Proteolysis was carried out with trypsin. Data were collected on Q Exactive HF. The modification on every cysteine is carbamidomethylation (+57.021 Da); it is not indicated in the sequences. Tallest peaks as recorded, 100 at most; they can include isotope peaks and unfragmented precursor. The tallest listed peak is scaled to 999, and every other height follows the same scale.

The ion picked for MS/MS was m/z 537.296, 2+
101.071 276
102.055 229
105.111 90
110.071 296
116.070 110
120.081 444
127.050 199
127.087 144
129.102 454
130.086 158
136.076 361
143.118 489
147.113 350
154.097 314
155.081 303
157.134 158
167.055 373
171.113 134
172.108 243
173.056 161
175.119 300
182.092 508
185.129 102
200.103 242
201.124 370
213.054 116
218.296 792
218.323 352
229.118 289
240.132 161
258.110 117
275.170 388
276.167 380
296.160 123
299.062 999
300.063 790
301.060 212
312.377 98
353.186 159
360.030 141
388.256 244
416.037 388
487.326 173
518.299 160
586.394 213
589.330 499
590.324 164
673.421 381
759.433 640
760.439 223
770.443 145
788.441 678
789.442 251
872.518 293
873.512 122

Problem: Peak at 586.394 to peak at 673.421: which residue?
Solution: Here the gap is 87.027, a match for serine (S) with its residue mass of 87.032.

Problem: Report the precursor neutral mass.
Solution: 1072.577 Da, found by subtracting 1.00728 from the m/z and multiplying the difference by 2.

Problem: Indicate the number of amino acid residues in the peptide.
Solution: A total of 11 residues.

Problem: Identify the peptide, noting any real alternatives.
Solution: GDIDSVVIGAK
Estimated confidence: 99%

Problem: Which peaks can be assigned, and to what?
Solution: 129.102 y1-H2O, 130.086 y1-NH3, 147.113 y1, 173.056 b2, 201.124 y2-NH3, 275.170 y3, 388.256 y4, 487.326 y5, 586.394 y6, 673.421 y7, 770.443 y8-H2O, 788.441 y8, 789.442 y8+i

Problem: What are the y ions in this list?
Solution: y1, y3, y4, y5, y6, y7 and y8.

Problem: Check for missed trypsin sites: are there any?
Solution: Count: 0.